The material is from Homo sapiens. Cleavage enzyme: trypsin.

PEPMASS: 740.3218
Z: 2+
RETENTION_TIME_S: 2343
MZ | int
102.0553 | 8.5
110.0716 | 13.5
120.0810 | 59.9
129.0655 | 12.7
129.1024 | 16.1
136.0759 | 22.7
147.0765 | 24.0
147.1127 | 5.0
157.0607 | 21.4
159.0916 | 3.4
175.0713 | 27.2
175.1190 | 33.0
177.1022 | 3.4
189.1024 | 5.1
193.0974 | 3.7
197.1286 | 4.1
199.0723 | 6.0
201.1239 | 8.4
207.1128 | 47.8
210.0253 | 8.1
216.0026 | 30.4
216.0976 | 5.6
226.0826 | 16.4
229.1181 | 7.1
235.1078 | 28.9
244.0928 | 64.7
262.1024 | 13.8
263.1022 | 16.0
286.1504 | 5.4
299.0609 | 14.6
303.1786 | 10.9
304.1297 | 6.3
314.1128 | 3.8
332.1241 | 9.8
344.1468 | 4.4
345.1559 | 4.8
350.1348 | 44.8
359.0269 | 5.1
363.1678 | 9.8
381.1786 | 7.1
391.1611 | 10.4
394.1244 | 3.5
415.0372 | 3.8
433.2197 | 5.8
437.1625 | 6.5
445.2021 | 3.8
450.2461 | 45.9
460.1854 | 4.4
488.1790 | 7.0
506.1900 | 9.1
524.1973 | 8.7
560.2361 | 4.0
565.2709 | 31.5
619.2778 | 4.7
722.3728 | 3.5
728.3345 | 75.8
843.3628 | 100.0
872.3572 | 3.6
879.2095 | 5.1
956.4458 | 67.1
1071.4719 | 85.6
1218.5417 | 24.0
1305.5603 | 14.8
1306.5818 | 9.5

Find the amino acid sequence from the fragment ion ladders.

The neutral mass is 1478.629 Da for the 2+ precursor at m/z 740.3218.

y-ion ladder, read starting at the C-terminus, from H2O plus a proton (19.018):
y1 175.1190: +156.1012 = R
y2 303.1786: +128.0596 = Q
y3 450.2461: +147.0675 = F
y4 565.2709: +115.0248 = D
y5 728.3345: +163.0636 = Y
y6 843.3628: +115.0283 = D
y7 956.4458: +113.0830 = L/I
y8 1071.4719: +115.0261 = D
y9 1218.5417: +147.0698 = F
Last y ion to whole peptide (MH+): 261.09 = a gap, perhaps C(+57.02) + T, or F + N, or M(+15.99) + N

b series, N-terminal end first, starting from the mass of a proton (1.007):
b2 175.0713: +174.0640 = possibly S + S
b3 262.1024: +87.0311 = S
b5 524.1973: +262.0949 = a gap, perhaps D + F, or M + M

These singly charged ions give only part of the sequence: {174.0640}SFDLDYDFQR. Read L as L or I.

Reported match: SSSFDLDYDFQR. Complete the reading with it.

174.0640: SS, 174.064 by calculation
The whole peptide comes to 1478.631 Da, against 1478.629 measured.

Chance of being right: 99%
Explained peaks:
120.08	imm. F
136.08	imm. Y
147.08	a2
157.06	b2-H2O
175.07	b2
175.12	y1
201.12	internal DL-CO
207.11	internal SF-CO
229.12	internal DL
235.11	internal SF
244.09	b3-H2O
262.10	b3
263.10	internal FD
286.15	y2-NH3
303.18	y2
332.12	internal SFD-H2O
344.15	internal DLD
350.13	internal SFD
391.16	b4-H2O
394.12	internal DYD
433.22	y3-NH3
437.16	internal SSFD
450.25	y3
506.19	b5-H2O
524.20	b5
565.27	y4
728.33	y5
843.36	y6
956.45	y7
1071.47	y8
1218.54	y9